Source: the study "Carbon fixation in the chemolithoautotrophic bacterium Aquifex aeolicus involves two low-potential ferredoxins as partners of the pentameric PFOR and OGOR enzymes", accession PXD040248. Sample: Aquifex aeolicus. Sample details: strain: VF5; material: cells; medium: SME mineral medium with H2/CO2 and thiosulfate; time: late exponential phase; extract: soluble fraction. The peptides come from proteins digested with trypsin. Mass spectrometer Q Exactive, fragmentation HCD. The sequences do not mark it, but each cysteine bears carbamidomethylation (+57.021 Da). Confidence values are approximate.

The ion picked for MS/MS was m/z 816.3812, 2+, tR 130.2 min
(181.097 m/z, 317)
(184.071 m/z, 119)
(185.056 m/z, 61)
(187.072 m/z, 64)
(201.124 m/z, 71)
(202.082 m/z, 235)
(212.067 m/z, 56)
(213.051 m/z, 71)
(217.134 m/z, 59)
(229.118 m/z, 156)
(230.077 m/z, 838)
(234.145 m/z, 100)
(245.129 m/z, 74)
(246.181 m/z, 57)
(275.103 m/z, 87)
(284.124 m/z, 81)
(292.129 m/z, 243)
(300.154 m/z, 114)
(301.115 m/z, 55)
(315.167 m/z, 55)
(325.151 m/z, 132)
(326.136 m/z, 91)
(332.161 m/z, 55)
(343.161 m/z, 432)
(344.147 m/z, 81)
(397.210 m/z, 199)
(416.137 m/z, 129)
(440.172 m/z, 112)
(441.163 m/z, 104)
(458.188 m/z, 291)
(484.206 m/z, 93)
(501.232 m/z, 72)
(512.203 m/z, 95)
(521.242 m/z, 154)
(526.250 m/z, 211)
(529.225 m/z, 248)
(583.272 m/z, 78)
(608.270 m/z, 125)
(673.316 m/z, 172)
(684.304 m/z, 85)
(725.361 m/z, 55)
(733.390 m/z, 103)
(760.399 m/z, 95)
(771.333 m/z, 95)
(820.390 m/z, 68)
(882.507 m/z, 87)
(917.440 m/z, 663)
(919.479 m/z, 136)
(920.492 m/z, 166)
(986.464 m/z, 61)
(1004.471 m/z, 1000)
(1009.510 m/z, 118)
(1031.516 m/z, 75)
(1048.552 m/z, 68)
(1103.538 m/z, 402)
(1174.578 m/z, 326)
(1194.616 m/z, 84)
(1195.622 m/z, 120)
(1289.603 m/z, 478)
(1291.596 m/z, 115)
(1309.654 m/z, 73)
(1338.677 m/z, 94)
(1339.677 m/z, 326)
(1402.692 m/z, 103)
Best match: NDLDAVSPFFEYSK
How sure: secure
Molecular formula: C75H106N16O25; Calculated monoisotopic mass: 1630.7515 Da; Error: -2.2 ppm; Matched intensity: 70%; Taxon: Aquifex aeolicus; Neutral mass: 1630.748 Da; Residues whose order the peaks leave open: N1-D2, S13-K14
Identified fragments:
187.07: internal-DA
201.12: internal-DL-CO
202.08: a2
212.07: b2-H2O
213.05: b2-NH3
217.13: internal-PF-CO
229.12: internal-DL
230.08: b2
234.15: y2
245.13: internal-PF
300.15: internal-LDA
315.17: a3
325.15: b3-H2O
326.14: b3-NH3
332.16: internal-SPF
343.16: b3
344.15: internal-DLD
397.21: y3
441.16: b4-NH3
458.19: b4
501.23: a5
512.20: b5-NH3
521.24: internal-PFFE
526.25: y4
529.23: b5
673.32: y5
684.30: internal-PFFEY
771.33: internal-PFFEYS
820.39: y6
917.44: y7
986.46: y8-H2O
1004.47: y8
1103.54: y9
1174.58: y10
1289.60: y11
1402.69: y12